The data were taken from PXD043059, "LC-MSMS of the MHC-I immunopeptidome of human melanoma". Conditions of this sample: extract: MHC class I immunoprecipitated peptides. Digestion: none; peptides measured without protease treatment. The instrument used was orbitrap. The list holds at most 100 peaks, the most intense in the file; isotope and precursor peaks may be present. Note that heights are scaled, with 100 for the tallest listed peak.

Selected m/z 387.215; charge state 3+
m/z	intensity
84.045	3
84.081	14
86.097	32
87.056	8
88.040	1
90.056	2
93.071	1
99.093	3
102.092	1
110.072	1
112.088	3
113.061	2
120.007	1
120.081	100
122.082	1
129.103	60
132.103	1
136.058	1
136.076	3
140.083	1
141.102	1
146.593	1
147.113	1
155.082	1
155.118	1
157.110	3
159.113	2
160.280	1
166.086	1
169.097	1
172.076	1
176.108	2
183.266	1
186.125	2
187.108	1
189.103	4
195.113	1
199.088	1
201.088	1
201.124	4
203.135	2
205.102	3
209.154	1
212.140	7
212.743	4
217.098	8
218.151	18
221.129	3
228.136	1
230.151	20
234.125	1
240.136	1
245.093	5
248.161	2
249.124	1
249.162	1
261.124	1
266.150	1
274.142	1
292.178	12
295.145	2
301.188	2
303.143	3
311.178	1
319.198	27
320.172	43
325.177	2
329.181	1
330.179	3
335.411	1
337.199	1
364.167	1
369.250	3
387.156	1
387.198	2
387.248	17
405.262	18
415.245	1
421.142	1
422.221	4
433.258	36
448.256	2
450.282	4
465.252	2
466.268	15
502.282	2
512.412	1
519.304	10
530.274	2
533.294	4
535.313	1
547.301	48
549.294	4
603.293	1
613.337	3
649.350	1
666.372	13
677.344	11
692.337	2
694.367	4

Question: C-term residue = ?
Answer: Alanine, symbol A.

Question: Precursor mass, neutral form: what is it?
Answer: The neutral mass is 1158.623 Da, from (m/z − 1.00728) × 3.

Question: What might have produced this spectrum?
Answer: RYLNFFTKA, probability 0.99

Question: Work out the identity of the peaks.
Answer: 84.081 = imm. K-NH3 | 86.097 = imm. L/I | 87.056 = imm. N | 90.056 = y1 | 112.088 = imm. R-NH3 | 120.081 = imm. F | 136.076 = imm. Y | 201.124 = y2-NH3 | 212.140 = internal-TK-H2O | 218.151 = y2 | 221.129 = internal-FT-CO | 228.136 = internal-LN | 230.151 = internal-TK | 249.124 = internal-FT | 292.178 = a2 | 295.145 = internal-FF | 301.188 = y3-H2O | 303.143 = b2-NH3 | 319.198 = y3 | 320.172 = b2 | 405.262 = a3 | 415.245 = b3-H2O | 433.258 = b3 | 448.256 = y4-H2O | 466.268 = y4 | 519.304 = a4 | 530.274 = b4-NH3 | 547.301 = b4 | 613.337 = y5 | 666.372 = a5 | 677.344 = b5-NH3 | 694.367 = b5

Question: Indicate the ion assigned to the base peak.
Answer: m/z 120.081 is imm. F: the immonium ion of phenylalanine.